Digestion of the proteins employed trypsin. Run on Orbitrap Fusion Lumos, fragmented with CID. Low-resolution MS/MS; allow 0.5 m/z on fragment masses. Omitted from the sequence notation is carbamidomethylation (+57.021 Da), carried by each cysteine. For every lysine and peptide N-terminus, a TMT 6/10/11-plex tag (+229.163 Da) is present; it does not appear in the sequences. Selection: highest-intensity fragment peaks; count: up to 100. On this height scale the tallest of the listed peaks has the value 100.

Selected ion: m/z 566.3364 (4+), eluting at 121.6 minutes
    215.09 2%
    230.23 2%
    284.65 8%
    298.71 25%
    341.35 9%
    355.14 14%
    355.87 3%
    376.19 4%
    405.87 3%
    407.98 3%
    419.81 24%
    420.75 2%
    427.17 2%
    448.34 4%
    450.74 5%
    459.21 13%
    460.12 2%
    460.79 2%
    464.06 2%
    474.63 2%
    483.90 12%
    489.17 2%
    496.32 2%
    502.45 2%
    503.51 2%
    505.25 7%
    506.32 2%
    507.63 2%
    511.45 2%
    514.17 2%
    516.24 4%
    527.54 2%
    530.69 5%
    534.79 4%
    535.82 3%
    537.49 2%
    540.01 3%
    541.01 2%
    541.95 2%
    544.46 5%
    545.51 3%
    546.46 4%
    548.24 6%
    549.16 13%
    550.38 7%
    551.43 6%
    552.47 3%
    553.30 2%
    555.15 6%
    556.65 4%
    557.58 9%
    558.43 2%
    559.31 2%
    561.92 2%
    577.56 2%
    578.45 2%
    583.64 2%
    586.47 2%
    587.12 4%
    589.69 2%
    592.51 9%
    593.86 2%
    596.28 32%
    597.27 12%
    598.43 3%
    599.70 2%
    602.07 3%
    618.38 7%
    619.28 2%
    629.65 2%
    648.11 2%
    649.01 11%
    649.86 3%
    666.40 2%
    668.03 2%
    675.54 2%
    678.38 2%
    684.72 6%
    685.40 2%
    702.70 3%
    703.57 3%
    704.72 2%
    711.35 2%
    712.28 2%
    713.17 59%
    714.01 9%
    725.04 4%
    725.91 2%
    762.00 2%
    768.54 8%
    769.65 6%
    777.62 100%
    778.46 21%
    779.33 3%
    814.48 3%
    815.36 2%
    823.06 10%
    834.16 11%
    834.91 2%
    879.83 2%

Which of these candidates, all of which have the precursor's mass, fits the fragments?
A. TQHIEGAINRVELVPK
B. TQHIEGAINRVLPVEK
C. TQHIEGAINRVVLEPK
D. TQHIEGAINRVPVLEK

The answer is D, TQHIEGAINRVPVLEK. The matched b and y ions number 26 for A, 29 for B, 26 for C and 31 for D.

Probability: 0.99
Peaks accounted for:
y1 376.19
y2 505.25
y3 618.38
y5 814.48
y8++ 592.51
y9++ 649.01
y11++ 713.17
y12++ 777.62
y13++ 834.16
b2 459.21
b3 596.28
b3++ 298.71
b4++ 355.14
b5++ 419.81
b13++ 823.06
b13+++ 549.16
y12-H2O++ 768.54
b7++ or b11+++ 483.90
b2 isotope 460.12
y2 isotope 506.32
y3 isotope 619.28
y5 isotope 815.36